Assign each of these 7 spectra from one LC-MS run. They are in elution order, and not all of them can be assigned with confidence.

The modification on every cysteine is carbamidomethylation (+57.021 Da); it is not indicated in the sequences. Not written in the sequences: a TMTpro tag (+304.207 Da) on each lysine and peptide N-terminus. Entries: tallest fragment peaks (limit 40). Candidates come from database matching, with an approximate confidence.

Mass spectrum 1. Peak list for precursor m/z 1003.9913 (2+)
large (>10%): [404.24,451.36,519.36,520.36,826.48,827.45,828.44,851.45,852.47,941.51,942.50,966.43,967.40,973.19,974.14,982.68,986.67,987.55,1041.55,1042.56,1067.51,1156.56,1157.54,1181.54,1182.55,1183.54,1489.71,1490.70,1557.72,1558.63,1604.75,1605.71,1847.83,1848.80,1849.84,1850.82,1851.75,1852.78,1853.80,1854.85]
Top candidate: VDCTAN[Deamidated]TNTCNK
P(correct): 60%
Other possibilities: VDCTANTN[Deamidated]TCNK, probability 40%
The doubt is over which residue is modified.
Peak annotations (first sequence):
451.36  y1
826.48  y4
1041.55  y6
1156.56  y7
404.24  b1
519.36  b2
851.45  b5
966.43  b6
1067.51  b7
1181.54  b8
520.36  b2 13C
967.40  b6 13C

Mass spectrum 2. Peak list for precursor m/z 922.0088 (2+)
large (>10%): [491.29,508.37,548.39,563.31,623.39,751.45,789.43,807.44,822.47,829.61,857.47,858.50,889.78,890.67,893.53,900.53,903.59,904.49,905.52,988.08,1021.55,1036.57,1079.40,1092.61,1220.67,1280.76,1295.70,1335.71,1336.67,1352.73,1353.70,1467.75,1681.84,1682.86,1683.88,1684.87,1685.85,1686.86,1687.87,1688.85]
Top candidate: AN[Deamidated]GTSALTAQN[Deamidated]GK
P(correct): 98%
Other possibilities: none
Peak annotations:
508.37  y2
623.39  y3
751.45  y4
822.47  y5
1036.57  y7
1295.70  y10
1352.73  y11
1467.75  y12
491.29  b2
548.39  b3
807.44  b6
1021.55  b8
1092.61  b9
1220.67  b10
1335.71  b11
789.43  b6-H2O
1336.67  b11 13C
1353.70  y11 13C

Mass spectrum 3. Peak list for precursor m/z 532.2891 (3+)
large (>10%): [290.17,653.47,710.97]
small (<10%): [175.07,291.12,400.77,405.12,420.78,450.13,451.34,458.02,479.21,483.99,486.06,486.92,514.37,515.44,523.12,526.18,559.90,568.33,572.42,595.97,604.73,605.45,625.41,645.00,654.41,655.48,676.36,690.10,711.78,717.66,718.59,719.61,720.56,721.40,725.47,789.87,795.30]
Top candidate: RLPENLYN[Deamidated]DR
P(correct): 99%
Other possibilities: none
Peak annotations:
175.07  y1
290.17  y2
400.77  b4++
514.37  b6++
595.97  b7++
653.47  b8++
710.97  b9++

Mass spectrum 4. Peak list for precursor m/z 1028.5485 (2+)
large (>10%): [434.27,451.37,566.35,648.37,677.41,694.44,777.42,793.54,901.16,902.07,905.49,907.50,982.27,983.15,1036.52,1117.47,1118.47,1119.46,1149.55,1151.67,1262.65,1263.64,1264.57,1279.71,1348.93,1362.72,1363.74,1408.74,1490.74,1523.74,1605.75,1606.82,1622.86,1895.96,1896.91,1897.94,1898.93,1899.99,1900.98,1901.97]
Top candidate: EVDEQMLNVQN[Deamidated]K
P(correct): 99%
Other possibilities: none
Peak annotations:
451.37  y1
566.35  y2
694.44  y3
793.54  y4
907.50  y5
1151.67  y7
1279.71  y8
1408.74  y9
1523.74  y10
1622.86  y11
434.27  b1
648.37  b3
777.42  b4
905.49  b5
1036.52  b6
1149.55  b7
1263.64  b8
1362.72  b9
1490.74  b10
1605.75  b11
677.41  y3-NH3
1262.65  y8-NH3
1264.57  b8 13C
1363.74  b9 13C
1606.82  b11 13C

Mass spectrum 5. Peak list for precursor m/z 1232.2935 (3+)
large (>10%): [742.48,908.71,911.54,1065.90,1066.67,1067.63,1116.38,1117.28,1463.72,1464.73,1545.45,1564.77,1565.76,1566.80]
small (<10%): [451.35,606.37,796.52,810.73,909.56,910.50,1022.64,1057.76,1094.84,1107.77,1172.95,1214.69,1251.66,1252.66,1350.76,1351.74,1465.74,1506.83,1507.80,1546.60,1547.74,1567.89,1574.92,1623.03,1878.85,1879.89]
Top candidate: EATPGEMENSITPGCPVIGVVNDNSEQLK at M+1
P(correct): 85%
Other possibilities: none of these, probability 15%
Peak annotations:
451.35  y1
1022.64  y6
1251.66  y8
1350.76  y9
1506.83  y11
810.73  y12++
1065.90  y17++
1116.38  y18++
606.37  b3
1463.72  b11
1564.77  b12
1878.85  b15
1094.84  b18++
742.48  b5-H2O
908.71  y14++ or y5
1252.66  y8 13C
1351.74  y9 13C
1507.80  y11 13C

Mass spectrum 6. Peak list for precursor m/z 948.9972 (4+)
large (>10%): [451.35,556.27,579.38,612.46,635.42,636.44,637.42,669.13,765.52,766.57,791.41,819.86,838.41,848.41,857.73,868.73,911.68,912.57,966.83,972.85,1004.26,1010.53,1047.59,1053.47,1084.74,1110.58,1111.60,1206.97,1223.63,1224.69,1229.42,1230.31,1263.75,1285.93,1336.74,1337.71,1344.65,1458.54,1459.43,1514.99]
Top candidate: EIEN[Deamidated]GVYLIN[Deamidated]GQVKDEDCDLLEGQK
P(correct): 95%
Other possibilities: none
Peak annotations:
451.35  y1
579.38  y2
636.44  y3
765.52  y4
1229.42  y16++
819.86  y16+++
1285.93  y17++
857.73  y17+++
791.41  b4
848.41  b5
1110.58  b7
1223.63  b8
612.46  b8++
1336.74  b9
868.73  b13++
1084.74  b14++
1206.97  b16++
1344.65  b18++
1458.54  b20++
1514.99  b21++
637.42  y3 13C
766.57  y4 13C
1111.60  b7 13C
1224.69  b8 13C
1337.71  b9 13C

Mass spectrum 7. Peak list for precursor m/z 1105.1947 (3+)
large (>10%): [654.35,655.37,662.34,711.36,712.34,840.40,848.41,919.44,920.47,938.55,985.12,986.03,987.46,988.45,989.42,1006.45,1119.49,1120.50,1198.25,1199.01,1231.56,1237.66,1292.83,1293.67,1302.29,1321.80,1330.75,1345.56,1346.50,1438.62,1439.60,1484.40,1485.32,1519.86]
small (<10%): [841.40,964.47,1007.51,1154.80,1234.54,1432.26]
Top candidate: ELDWASIN[Deamidated]GFCEQLNEDFEGPPLATR
P(correct): 90%
Other possibilities: none
Peak annotations:
654.35  y6
711.36  y7
840.40  y8
987.46  y9
1231.56  y11
1345.56  y12
938.55  y16++
1198.25  y21++
662.34  b3
848.41  b4
919.44  b5
1006.45  b6
1119.49  b7
1234.54  b8
1438.62  b10
985.12  b14++
1237.66  b18++
1302.29  b19++
1330.75  b20++
1484.40  b23++
1519.86  b24++
988.45  b6-H2O
655.37  y6 13C
712.34  y7 13C
841.40  y8 13C
920.47  b5 13C
989.42  b6-H2O 13C
1007.51  b6 13C
1120.50  b7 13C
1346.50  y12 13C
1439.60  b10 13C

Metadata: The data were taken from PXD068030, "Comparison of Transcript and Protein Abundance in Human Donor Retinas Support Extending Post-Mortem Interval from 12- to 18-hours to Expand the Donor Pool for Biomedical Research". The sample was prepared from Homo sapiens. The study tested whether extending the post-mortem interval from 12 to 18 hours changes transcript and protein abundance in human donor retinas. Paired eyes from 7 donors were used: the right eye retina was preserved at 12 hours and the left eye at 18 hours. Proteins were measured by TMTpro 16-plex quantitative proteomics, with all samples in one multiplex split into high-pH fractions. Experimental condition: material: retina (macular punch inferior to fovea); mixed in multiplex: post-mortem interval 12 h and 18 h, 7 donors; fraction: high pH fraction 21% acetonitrile. Cleaved with trypsin. Tandem mass spectra were obtained on Orbitrap Eclipse by means of CID fragmentation. Fragment m/z values are accurate only to about 0.5.